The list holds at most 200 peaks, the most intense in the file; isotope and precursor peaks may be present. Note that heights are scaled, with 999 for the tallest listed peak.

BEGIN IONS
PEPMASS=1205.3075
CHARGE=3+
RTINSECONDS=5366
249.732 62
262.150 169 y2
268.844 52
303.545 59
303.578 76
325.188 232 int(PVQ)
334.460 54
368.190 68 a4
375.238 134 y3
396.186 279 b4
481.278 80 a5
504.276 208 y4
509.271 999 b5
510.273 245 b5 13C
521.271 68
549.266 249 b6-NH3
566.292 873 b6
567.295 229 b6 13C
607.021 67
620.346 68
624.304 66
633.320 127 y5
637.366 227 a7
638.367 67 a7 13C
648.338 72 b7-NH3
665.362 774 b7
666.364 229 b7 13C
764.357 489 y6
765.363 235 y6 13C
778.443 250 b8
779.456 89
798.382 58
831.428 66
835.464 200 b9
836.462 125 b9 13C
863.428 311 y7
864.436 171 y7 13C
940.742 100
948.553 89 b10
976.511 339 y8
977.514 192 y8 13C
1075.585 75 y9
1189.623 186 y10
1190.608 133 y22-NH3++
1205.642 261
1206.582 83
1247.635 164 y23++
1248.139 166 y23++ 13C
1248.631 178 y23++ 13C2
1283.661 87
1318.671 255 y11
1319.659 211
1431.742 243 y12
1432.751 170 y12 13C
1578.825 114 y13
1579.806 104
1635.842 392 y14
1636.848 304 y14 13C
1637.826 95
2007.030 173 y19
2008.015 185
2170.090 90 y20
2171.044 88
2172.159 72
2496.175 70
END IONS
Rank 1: [-17.0265]-QLGNLGVLGITAPVQYGGSGLGFLENVLVMEEISR (99%)
Formula: C162H261N41O50S; Cleavages seen: 23 of 34; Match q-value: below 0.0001; Protein match: Isovaleryl-CoA dehydrogenase, mitochondrial (IVD, Q3SZI8); Residues: 86-120; Observed mass: 3612.901 Da; Residues whose order the peaks leave open: Q1-N4, T11-A12, P13-Q15, G17-L21, S34-R35

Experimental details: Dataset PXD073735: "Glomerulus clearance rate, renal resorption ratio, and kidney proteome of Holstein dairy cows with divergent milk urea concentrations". Sample from Bos taurus. Conditions of this sample: strain: German Holstein; material: kidney cortex and medulla; medium: total mixed ration, 15% crude protein. The proteins had been digested by trypsin. Run on Q Exactive HF.